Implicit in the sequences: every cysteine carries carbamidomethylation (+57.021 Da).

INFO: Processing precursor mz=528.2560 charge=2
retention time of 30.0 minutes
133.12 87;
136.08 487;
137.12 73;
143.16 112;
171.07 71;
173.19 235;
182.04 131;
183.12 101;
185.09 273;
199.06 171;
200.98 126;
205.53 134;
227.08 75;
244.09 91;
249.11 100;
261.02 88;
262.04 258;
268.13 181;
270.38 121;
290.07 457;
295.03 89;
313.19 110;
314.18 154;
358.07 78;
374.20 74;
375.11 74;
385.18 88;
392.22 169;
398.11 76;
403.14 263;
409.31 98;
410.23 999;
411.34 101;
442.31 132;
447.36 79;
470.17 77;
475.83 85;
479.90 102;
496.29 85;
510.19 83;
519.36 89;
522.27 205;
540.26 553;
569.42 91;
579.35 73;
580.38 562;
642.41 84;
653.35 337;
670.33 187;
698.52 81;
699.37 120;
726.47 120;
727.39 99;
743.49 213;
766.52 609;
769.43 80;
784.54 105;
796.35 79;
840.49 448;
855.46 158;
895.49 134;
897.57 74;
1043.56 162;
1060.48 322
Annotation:
  185.09 y1 +R[Label:13C(6)15N(4)]
  314.18 y2 +E
  540.26 y4 +PE
  653.35 y5 +L
  766.52 y6 +I
  895.49 y7 +E
  290.07 b2 +CE
  403.14 b3 +I
  522.27 y4-H2O
  385.18 b3-H2O
  133.12 a1
  262.04 a2
  375.11 a3
  519.36 p-H2O++
Candidates:
#1 CEILPEER[Label:13C(6)15N(4)] (prob. 99%)
Formula: C37[13C]6H72N8[15N]4O16S
Theoretical neutral mass: 1054.4993 Da
Error: -1.7 ppm
Explained intensity: 31%
Bond coverage: 6 of 7
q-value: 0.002
Species: Homo sapiens

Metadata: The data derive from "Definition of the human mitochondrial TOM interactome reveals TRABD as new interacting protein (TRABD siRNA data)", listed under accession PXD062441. In terms of species, the sample is from Homo sapiens. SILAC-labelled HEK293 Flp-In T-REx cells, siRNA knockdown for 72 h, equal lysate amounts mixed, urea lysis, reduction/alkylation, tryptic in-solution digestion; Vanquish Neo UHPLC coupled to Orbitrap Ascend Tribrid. Proteolysis: trypsin. Fragmentation: HCD; instrument: Orbitrap Ascend. Low-resolution MS/MS; allow 0.5 m/z on fragment masses.